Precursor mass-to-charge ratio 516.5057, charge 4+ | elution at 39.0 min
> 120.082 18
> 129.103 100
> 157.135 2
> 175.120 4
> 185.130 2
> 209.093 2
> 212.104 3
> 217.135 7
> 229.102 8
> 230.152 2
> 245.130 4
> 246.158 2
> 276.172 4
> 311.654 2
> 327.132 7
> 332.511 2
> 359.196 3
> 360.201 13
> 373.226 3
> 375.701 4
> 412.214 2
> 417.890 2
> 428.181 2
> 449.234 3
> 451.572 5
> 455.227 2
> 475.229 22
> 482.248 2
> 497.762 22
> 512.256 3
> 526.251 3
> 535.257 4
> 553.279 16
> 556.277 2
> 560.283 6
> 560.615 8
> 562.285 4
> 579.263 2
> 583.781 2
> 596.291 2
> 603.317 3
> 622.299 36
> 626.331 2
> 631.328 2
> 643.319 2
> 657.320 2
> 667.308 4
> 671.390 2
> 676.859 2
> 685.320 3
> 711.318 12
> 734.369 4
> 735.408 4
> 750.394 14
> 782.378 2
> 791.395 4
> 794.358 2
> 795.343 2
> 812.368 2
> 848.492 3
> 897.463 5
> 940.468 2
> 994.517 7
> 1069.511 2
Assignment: C[Pyro-carbamidomethyl]IKPNDTKEPFKFDNAR (fair, 70%)
Observed mass: 2061.994 Da
Labelled peaks: y1 at 175.120; y2 at 246.158; y3 at 360.201; y4 at 475.229; y5 at 622.299; y5++ at 311.654; y6 at 750.394; y6++ at 375.701; y7 at 897.463; y7++ at 449.234; y8 at 994.517; y8++ at 497.762; y9++ at 562.285; y10++ at 626.331; y10+++ at 417.890; y11++ at 676.859; y11+++ at 451.572; y12++ at 734.369; y13++ at 791.395; y14+++ at 560.283; b4 at 482.248; b5 at 596.291; b6 at 711.318; b7 at 812.368; b8 at 940.468; b9 at 1069.511; b9++ at 535.257; b10++ at 583.781; b11++ at 657.320; y9-H2O++ at 553.279; b5-NH3 at 579.263; b7-H2O at 794.358; b7-NH3 at 795.343; b9-H2O++ at 526.251; a2 at 229.102; p-NH3++++ at 512.256; int. PN at 212.104; int. PF-CO at 217.135; int. TK at 230.152; int. PF at 245.130; int. FK at 276.172; int. PND at 327.132; int. TKE at 359.196; int. PFK at 373.226; int. PNDT at 428.181; int. KPND at 455.227; int. PNDTK at 556.277; int. PNDTKE at 685.320; immonium F at 120.082; y14+++ isotope at 560.615

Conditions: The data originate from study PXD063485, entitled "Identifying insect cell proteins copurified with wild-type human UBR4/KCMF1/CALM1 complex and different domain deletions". Sample organism: Trichoplusia ni. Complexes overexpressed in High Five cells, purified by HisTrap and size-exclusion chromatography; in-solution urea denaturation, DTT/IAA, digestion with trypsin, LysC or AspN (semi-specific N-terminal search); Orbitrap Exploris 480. Recorded for this sample: strain: High Five cells; material: purified recombinant human UBR4/KCMF1/CALM1 complex with copurified insect proteins; extract: HisTrap affinity and size-exclusion purification. Digestion of the proteins employed trypsin. MS2 spectra: HCD, acquired on Orbitrap Exploris 480.